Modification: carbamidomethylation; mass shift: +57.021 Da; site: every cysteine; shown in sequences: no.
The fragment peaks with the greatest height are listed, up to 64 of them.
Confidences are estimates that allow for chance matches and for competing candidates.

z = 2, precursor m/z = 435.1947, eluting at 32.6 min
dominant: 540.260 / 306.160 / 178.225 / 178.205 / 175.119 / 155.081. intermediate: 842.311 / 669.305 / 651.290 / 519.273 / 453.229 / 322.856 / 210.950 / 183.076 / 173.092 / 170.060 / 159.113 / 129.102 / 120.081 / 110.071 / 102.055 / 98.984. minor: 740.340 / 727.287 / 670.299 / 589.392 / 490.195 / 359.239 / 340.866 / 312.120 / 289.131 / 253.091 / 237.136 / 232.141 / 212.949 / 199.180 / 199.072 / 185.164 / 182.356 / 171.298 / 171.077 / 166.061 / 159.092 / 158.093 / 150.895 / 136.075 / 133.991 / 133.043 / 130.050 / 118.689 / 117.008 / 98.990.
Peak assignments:
175.119 y1 +R
306.160 y2 +M
453.229 y3 +F
540.260 y4 +S
669.305 y5 +E
740.340 y6 +A
158.093 y1-NH3
289.131 y2-NH3
651.290 y5-H2O
183.076 b2-H2O
312.120 b3-H2O
102.055 a1
173.092 a2
120.081 immonium F
Possible identities:
* EAESFMR 99%
Modified residues: none
Chemical formula: C36H56N10O13S
Calculated monoisotopic mass: 868.3749 Da
Precursor error: -0.1 ppm
Explained intensity: 44%
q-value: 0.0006

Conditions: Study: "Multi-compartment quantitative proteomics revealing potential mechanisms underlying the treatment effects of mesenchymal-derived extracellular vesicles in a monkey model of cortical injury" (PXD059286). The sample originates from Macaca mulatta. The sample: material: depleted plasma; health: cortical injury of primary motor cortex; time: 14 days after injury (before second infusion). The enzyme used for digestion was trypsin. Spectra from Orbitrap Fusion Lumos, fragmentation method HCD.